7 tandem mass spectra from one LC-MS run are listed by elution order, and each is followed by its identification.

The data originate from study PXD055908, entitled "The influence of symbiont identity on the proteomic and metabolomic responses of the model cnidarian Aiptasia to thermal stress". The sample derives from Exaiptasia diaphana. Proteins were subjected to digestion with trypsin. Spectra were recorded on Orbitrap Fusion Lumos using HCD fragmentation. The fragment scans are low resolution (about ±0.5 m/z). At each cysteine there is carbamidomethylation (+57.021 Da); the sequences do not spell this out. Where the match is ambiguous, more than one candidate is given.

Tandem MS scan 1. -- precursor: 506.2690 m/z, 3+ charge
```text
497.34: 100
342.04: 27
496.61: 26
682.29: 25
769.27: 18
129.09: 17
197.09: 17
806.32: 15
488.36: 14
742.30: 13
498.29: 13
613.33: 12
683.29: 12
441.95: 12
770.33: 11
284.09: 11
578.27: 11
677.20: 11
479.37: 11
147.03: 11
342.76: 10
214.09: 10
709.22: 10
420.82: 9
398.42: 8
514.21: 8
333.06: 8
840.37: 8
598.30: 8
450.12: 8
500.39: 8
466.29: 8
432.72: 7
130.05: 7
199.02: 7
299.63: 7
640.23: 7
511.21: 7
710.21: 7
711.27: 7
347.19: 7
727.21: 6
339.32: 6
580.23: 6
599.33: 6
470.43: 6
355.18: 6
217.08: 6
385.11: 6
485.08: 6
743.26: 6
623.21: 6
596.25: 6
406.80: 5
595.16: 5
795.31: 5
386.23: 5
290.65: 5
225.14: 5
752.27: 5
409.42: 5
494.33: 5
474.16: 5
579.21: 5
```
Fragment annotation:
450.12 y3 +QM(+15.99)R
578.27 y4 +Q
677.20 y5 +V
806.32 y6 +E
497.34 b4
840.37 b7 +TIE
420.82 b7^2
470.43 b8^2 +V
479.37 b4-18
129.09 a1
498.29 b4 13C
579.21 y4 13C
Proposed sequence: RKPDTIEVQQM(+15.99)R [0.95]
Elemental formula: C62H109N21O21S | Calculated mass: 1515.7828 Da

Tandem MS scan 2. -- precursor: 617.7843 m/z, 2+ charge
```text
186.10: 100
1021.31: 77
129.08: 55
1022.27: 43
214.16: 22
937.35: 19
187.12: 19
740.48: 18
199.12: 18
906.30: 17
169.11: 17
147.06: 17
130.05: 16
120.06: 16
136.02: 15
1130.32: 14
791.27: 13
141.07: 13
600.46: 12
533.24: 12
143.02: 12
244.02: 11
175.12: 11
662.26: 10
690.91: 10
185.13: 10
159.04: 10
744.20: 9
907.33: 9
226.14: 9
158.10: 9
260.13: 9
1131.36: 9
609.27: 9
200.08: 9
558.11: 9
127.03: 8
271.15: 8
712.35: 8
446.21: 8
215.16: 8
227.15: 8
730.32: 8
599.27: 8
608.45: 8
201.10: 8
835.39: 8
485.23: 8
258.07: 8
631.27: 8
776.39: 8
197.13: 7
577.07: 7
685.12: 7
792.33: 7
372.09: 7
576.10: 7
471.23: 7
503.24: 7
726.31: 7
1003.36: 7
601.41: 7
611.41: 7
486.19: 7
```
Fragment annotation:
147.06 y1 +K
260.13 y2 +I
446.21 y3 +W
533.24 y4 +S
662.26 y5 +E
791.27 y6 +E
906.30 y7 +D
1021.31 y8 +D
214.16 b2 +NV
129.08 y1-18
1003.36 y8-18
197.13 b2-17
685.12 b6-17
186.10 a2
159.04 imm(W)
792.33 y6 13C
907.33 y7 13C
1022.27 y8 13C
Proposed sequence: NVDDEESWIK [0.99]
Elemental formula: C53H79N13O21 | Calculated mass: 1233.5513 Da

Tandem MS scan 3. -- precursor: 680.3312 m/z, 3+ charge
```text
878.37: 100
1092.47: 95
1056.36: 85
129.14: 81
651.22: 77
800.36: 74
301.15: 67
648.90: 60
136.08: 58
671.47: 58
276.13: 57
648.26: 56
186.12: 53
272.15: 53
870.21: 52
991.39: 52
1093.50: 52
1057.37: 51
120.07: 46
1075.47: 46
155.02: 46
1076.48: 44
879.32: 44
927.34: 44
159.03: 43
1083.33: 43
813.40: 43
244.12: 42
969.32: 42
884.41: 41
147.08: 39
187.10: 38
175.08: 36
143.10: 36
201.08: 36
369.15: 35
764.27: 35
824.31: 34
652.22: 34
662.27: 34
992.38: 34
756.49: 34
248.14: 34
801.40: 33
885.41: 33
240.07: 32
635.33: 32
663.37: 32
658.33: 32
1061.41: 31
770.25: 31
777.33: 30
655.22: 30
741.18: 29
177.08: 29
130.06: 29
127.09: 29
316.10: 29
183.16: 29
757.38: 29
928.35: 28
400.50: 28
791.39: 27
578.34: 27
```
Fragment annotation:
175.08 y1 +R
741.18 y6
870.21 y7 +E
969.32 y8 +V
1056.36 y9 +S
578.34 y10^2 +V
813.40 y15^2
991.39 y18^2 +DQL
301.15 b3 +GDQ
884.41 b9
1057.37 y9 13C
Proposed sequence: GDQLLSVNGVSVEGENHER [0.98]
Elemental formula: C83H135N27O33 | Calculated mass: 2037.9716 Da

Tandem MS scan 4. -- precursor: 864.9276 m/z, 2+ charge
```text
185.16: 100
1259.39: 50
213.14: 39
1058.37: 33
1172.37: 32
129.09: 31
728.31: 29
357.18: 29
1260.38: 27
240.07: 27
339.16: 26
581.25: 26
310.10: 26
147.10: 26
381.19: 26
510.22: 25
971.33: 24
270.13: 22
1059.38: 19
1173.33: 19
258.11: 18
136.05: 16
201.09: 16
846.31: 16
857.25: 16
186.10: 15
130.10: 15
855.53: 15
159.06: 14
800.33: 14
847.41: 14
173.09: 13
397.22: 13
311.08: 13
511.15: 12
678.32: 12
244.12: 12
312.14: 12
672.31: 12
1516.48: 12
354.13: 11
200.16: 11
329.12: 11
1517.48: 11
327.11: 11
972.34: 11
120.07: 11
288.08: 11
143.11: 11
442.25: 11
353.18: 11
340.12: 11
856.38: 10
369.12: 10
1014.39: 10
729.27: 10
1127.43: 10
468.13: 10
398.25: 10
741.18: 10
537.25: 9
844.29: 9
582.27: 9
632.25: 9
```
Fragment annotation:
147.10 y1 +K
310.10 y2 +Y
381.19 y3 +A
510.22 y4 +E
581.25 y5 +A
728.31 y6 +F
857.25 y7 +E
971.33 y8 +N
1058.37 y9 +S
1172.37 y10 +N
1259.39 y11 +S
213.14 b2 +VI
270.13 b3 +G
357.18 b4 +S
129.09 y1-18
339.16 b4-18
185.16 a2
329.12 a4
442.25 a5
120.07 imm(F)
136.05 imm(Y)
582.27 y5 13C
729.27 y6 13C
972.34 y8 13C
1059.38 y9 13C
1173.33 y10 13C
1260.38 y11 13C
Proposed sequence: VIGSLSNSNEFAEAYK [0.99]
Elemental formula: C76H117N19O27 | Calculated mass: 1727.8366 Da

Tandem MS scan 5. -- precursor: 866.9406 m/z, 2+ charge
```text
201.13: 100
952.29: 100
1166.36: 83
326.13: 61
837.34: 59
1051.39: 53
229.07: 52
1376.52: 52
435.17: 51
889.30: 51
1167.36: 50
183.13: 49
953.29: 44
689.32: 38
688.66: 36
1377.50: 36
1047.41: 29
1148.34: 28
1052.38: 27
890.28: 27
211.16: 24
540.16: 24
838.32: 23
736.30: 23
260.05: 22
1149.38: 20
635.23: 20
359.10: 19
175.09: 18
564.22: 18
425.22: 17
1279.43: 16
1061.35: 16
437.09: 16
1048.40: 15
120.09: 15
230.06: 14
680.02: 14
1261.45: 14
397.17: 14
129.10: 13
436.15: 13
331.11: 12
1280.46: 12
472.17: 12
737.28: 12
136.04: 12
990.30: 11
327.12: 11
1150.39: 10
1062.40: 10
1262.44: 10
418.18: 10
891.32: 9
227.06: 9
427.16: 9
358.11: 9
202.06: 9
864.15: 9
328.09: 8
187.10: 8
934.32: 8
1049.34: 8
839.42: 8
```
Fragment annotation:
175.09 y1 +R
889.30 y8
990.30 y9 +T
1047.41 y10 +G
1148.34 y11 +T
1261.45 y12 +L
260.05 b3 +SGD
359.10 b4 +V
472.17 b5 +I
331.11 a4
120.09 imm(F)
890.28 y8 13C
1048.40 y10 13C
1149.38 y11 13C
1262.44 y12 13C
Proposed sequence: SGDVILTGTPPGVGCFR [0.90]
Elemental formula: C75H121N21O24S | Calculated mass: 1731.8614 Da

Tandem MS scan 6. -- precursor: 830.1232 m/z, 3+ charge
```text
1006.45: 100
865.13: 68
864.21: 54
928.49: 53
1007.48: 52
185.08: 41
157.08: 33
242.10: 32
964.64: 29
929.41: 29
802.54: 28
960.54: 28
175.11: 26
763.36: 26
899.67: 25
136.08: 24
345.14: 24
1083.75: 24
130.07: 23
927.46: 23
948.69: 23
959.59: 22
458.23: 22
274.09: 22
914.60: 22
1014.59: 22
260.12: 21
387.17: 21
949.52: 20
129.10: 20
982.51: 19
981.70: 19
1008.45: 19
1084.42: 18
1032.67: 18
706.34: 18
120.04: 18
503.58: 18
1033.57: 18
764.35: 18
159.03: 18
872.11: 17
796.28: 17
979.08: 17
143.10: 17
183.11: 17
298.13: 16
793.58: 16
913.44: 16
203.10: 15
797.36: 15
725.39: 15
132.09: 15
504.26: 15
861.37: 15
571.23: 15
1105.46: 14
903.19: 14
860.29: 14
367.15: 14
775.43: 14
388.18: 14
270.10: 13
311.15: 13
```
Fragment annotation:
725.39 y6
796.28 y7 +A
1006.45 y9 +PI
1105.46 y10 +V
802.54 y15^2
903.19 y17^2 +SN
959.59 y18^2 +I
185.08 b2 +AI
298.13 b3 +I
458.23 b4 +C
571.23 b5 +I
982.51 b9
129.10 y1-18
130.07 y1-17
981.70 b19-18^2
157.08 a2
270.10 a3
136.08 imm(Y)
1007.48 y9 13C
Proposed sequence: AIICIISNPVNSTVPIASEAYKK [0.99]
Elemental formula: C111H186N28O34S | Calculated mass: 2487.3407 Da

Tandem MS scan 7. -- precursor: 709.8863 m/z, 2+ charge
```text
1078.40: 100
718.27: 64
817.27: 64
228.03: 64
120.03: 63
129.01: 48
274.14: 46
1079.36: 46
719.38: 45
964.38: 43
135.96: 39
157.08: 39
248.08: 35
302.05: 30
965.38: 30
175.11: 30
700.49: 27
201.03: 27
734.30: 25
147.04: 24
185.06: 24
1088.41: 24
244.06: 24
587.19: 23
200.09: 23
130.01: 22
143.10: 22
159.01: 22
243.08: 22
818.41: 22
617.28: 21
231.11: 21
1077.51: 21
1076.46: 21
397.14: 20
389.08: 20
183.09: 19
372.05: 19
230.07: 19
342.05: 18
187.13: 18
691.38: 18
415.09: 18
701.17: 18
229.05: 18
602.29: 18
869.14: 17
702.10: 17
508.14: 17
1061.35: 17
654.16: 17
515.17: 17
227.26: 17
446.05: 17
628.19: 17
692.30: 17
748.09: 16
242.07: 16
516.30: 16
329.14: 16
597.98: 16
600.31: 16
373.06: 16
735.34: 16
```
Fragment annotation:
175.11 y1 +R
274.14 y2 +V
389.08 y3 +D
617.28 y5 +LD
718.27 y6 +T
817.27 y7 +V
964.38 y8 +F
1078.40 y9 +N
157.08 b2 +GV
228.03 b3 +A
602.29 b6 +INF
372.05 y3-17
129.01 a2
200.09 a3
120.03 imm(F)
818.41 y7 13C
965.38 y8 13C
1079.36 y9 13C
Proposed sequence: GVAINFVTLDDVR [0.99]
Elemental formula: C63H103N17O20 | Calculated mass: 1417.7565 Da